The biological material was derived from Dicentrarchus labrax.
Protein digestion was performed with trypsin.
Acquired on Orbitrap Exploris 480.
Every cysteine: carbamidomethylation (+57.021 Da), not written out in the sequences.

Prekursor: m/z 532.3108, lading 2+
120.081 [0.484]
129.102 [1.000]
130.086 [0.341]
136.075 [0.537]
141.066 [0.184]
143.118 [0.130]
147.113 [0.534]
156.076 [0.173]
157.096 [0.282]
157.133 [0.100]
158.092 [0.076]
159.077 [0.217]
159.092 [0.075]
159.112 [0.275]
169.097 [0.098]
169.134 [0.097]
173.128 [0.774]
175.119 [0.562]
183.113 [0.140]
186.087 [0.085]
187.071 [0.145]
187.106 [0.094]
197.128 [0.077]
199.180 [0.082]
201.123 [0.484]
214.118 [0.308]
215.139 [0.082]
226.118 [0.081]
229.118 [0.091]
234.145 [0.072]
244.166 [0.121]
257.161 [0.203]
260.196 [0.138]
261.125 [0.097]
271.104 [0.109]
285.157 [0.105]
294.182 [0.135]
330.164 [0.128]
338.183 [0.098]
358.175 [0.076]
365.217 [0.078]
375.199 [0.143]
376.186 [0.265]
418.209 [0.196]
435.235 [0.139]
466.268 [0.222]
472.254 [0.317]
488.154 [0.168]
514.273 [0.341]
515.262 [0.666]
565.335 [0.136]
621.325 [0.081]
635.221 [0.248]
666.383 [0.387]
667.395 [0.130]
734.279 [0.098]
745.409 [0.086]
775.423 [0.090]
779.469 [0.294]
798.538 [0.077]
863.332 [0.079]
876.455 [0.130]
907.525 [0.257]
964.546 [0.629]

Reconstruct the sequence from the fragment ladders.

The precursor at m/z 532.3108, charge 2+, has a neutral mass of 1062.607 Da.

y series read C-terminus first; origin at water plus a proton (19.018):
y1 147.113: +128.095 = K
y2 294.182: +147.069 = F
y3 365.217: +71.035 = A
y4 466.268: +101.051 = T
y5 565.335: +99.067 = V
y6 666.383: +101.048 = T
y7 779.469: +113.086 = L/I
y 907.525: +128.056 = a gap (could be Q, or A + G, in either order)
y 964.546: +57.021 = G
Subtract the last y ion from the whole peptide (MH+): 99.07 = V

b series, read from the N-terminus, starting from a proton (1.007):
b 157.096: +156.089 = a gap (could be R, or G + V, in either order)
b 214.118: +57.022 = G
b 285.157: +71.039 = A

The peptide VGGALTVTAFK is the match, with a theoretical mass of 1062.607 Da. The masses do not tell L from I, so that choice is not read from the ladders.

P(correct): 99%
What each peak is:
  147.113 y1
  294.182 y2
  365.217 y3
  466.268 y4
  565.335 y5
  666.383 y6
  779.469 y7
  907.525 y9
  964.546 y10
  157.096 b2
  214.118 b3
  285.157 b4
  130.086 y1-NH3
  129.102 a2
  257.161 a4
  186.087 int GGA
  120.081 imm(F)